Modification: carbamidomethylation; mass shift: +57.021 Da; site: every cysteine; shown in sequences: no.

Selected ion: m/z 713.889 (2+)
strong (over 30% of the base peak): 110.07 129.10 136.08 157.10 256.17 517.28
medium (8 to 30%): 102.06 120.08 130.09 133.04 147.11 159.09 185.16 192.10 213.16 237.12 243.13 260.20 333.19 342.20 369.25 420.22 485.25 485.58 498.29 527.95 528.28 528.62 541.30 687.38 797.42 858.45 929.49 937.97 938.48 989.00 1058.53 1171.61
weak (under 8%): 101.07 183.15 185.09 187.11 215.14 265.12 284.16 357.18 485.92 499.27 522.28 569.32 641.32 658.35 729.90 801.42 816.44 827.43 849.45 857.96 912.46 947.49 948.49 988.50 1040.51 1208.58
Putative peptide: (carb)-IVLEAGNGLPSWK
Confidence: very strong
Other candidates: none
Molecular formula: C65H103N17O19
Monoisotopic mass: 1425.7616 Da
Backbone bonds with an ion: 11 of 12
Source protein: Zinc finger protein 827 (ZNF827, Q17R98)
Protein positions: 799-811
Neutral mass: 1425.763 Da
What each peak is: 102.06 (imm(E)); 129.10 (a1+); 130.09 (y1-NH3+); 147.11 (y1+); 157.10 (b1+); 159.09 (imm(W)); 185.09 (int PS); 185.16 (int VL-CO); 213.16 (int VL); 215.14 (int LE-CO); 243.13 (int LE); 256.17 (b2+); 333.19 (y2+); 342.20 (int VLE); 369.25 (b3+); 420.22 (y3+); 498.29 (b4+); 517.28 (y4+); 687.38 (y6+); 797.42 (b8+); 858.45 (y8+); 912.46 (y9-NH3+); 929.49 (y9+); 1040.51 (y10-H2O+); 1058.53 (y10+); 1171.61 (y11+)

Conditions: This one is from Homo sapiens. The sample: strain: U2OS; treatment: hydroxyurea; time: 24 h; extract: His10-SUMO-2 conjugate purification (denaturing). Protease used: trypsin. The method of fragmentation was HCD.